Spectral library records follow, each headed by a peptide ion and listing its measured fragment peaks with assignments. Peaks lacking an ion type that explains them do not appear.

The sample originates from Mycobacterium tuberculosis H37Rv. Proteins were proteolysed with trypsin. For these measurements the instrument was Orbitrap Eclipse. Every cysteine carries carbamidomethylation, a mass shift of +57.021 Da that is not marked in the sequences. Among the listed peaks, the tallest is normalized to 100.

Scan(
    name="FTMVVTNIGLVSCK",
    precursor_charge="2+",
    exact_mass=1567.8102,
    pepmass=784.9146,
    data={
    120.081: (57, "immonium F"),
    129.102: (28, "y1-H2O"),
    147.113: (22, "y1"),
    221.129: (32, "a2"),
    231.114: (70, "b2-H2O"),
    249.124: (36, "b2"),
    284.196: (13, "IGL internal"),
    307.144: (16, "y2"),
    332.163: (15, "TMV internal"),
    362.154: (87, "b3-H2O"),
    380.166: (15, "b3"),
    394.177: (66, "y3"),
    479.235: (19, "b4"),
    493.247: (34, "y4"),
    606.328: (15, "y5"),
    663.351: (63, "y6"),
    776.426: (32, "y7"),
    890.473: (35, "y8"),
    991.522: (100, "y9"),
    1090.593: (85, "y10"),
    1189.658: (25, "y11"),
    1190.664: (26, "y11 iso1"),
    1320.710: (16, "y12")
}
)
Chance of being right: 99%

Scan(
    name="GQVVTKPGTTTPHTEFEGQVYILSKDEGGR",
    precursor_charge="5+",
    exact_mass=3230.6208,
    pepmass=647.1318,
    data={
    110.071: (9, "immonium H"),
    120.081: (29, "immonium F"),
    136.076: (50, "immonium Y"),
    169.061: (61, "b2-NH3"),
    171.149: (15, "VV-CO internal"),
    175.118: (18, "y1"),
    183.113: (13, "VT-H2O internal"),
    186.087: (100, "b2"),
    199.144: (9, "VV internal"),
    199.181: (18, "IL-CO internal"),
    201.123: (14, "VT internal"),
    212.140: (12, "TK-H2O internal"),
    227.176: (10, "IL internal"),
    230.150: (58, "TK internal"),
    285.156: (22, "b3"),
    289.162: (11, "y3"),
    374.683: (18, "y7++"),
    418.206: (28, "y4"),
    431.227: (29, "y8++"),
    458.228: (12, "PGTTT internal"),
    487.767: (10, "y9++"),
    533.232: (29, "y5"),
    569.297: (19, "y10++"),
    661.329: (24, "y6"),
    748.360: (87, "y7"),
    861.444: (89, "y8"),
    873.762: (36, "y24+++"),
    874.098: (68, "y24+++ iso1"),
    905.951: (22, "b17++"),
    906.451: (28, "b17++ iso1"),
    964.480: (17, "y17++"),
    974.524: (42, "y9"),
    1081.531: (24, "y19++"),
    1137.592: (41, "y10")
}
)
Chance of being right: 99%

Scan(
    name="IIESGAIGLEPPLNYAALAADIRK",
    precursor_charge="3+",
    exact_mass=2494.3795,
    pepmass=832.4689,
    data={
    136.076: (10, "immonium Y"),
    199.180: (26, "a2"),
    227.176: (12, "b2"),
    325.189: (4, "PLN internal"),
    345.142: (5, "ESGA internal"),
    356.220: (4, "b3"),
    413.238: (5, "IGLE internal"),
    416.299: (24, "y3"),
    422.244: (6, "PPLN internal"),
    500.265: (4, "b5"),
    553.297: (5, "b6-H2O"),
    571.306: (11, "b6"),
    602.360: (6, "y5"),
    656.344: (4, "PPLNYA internal"),
    673.401: (6, "y6"),
    748.423: (7, "y14-NH3++"),
    756.931: (100, "y14++"),
    786.482: (7, "y7"),
    812.446: (6, "y15-H2O++"),
    812.943: (14, "y15-NH3++"),
    857.521: (10, "y8"),
    906.509: (13, "y17++"),
    928.559: (14, "y9"),
    1205.667: (6, "y11"),
    1415.798: (9, "y13"),
    1512.858: (10, "y14")
}
)
Chance of being right: 99%